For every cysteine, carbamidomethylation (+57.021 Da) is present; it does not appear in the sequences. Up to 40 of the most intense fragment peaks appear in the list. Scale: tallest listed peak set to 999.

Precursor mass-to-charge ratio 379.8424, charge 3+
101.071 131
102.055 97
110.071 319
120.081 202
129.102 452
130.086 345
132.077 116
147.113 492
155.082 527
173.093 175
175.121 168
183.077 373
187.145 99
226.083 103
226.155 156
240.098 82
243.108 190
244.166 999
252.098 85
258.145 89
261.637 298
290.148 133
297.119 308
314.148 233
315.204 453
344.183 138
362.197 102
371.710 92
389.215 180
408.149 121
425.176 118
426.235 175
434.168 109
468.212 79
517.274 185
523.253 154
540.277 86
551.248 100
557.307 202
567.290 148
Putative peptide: TTCHAPGHEK
Conf.: highly likely, 90%
Other candidates: none close
Elemental formula: C46H72N16O16S | Calculated mass: 1136.5033 Da | Error: +1.8 ppm | Intensity explained: 23% | Species: Homo sapiens | Order not shown by the fragments: C3-A5, P6-E9
Ions assigned:
101.071 131 ?
102.055 97 immonium E
110.071 319 immonium H
120.081 202 ?
129.102 452 y1-H2O
130.086 345 y1-NH3
132.077 116 ?
147.113 492 y1
155.082 527 ?
173.093 175 ?
175.121 168 ?
183.077 373 ?
187.145 99 ?
226.083 103 ?
226.155 156 ?
240.098 82 ?
243.108 190 ?
244.166 999 ?
252.098 85 ?
258.145 89 y2-H2O
261.637 298 ?
290.148 133 ?
297.119 308 ?
314.148 233 ?
315.204 453 ?
344.183 138 ?
362.197 102 ?
371.710 92 ?
389.215 180 ?
408.149 121 ?
425.176 118 ?
426.235 175 ?
434.168 109 ?
468.212 79 y8^2
517.274 185 ?
523.253 154 ?
540.277 86 ?
551.248 100 ?
557.307 202 ?
567.290 148 y5

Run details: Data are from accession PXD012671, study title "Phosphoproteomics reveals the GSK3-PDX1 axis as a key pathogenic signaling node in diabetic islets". Species in the dataset: Homo sapiens and Mus musculus. The sample: material: pancreatic islets. Enzyme used for proteolysis: trypsin. Run on Q Exactive, fragmented with HCD.